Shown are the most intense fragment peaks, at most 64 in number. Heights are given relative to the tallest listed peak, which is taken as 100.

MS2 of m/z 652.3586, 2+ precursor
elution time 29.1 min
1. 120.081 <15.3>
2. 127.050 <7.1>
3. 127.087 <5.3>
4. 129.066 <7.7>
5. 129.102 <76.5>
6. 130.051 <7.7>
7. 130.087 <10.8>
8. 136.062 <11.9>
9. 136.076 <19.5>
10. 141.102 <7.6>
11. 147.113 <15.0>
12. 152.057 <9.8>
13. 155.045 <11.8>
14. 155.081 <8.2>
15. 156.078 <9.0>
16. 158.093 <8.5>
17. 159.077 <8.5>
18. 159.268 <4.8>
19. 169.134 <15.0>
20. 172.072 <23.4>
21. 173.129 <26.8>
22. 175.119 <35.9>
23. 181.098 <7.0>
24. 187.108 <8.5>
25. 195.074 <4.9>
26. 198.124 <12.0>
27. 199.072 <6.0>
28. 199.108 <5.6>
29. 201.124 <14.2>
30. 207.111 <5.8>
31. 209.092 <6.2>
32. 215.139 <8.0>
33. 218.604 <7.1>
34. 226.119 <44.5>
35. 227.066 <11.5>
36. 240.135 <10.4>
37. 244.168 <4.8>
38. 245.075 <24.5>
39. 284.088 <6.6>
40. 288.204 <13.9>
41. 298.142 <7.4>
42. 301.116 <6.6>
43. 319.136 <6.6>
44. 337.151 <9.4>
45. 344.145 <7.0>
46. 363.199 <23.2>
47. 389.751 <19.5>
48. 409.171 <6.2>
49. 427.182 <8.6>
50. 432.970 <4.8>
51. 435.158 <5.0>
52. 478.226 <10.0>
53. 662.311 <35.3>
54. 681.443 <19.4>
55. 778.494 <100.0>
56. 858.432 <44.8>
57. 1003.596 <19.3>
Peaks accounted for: 778.494 y7; 129.102 y1-H2O; 172.072 b2; 389.751 y7 2+; 681.443 y6; 147.113 y1; 155.045 b2-NH3; 130.087 y1-NH3; 284.088 b3-NH3; 301.116 b3; 244.168 y2
Shortlist:
1. GNEPQPPIARPK 99%
Modifications: none
Molecular formula: C57H94N18O17
Intensity explained: 33%
Bonds covered: 6 of 11
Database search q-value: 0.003
Neutral mass: 1302.703 Da

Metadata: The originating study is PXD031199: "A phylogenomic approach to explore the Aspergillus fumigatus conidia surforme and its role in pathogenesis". Experimental condition: material: conidial surface peptides (trypsin shaving); medium: potato dextrose agar. Proteins were proteolysed with trypsin. The mass spectrometer used for acquisition was Q Exactive HF.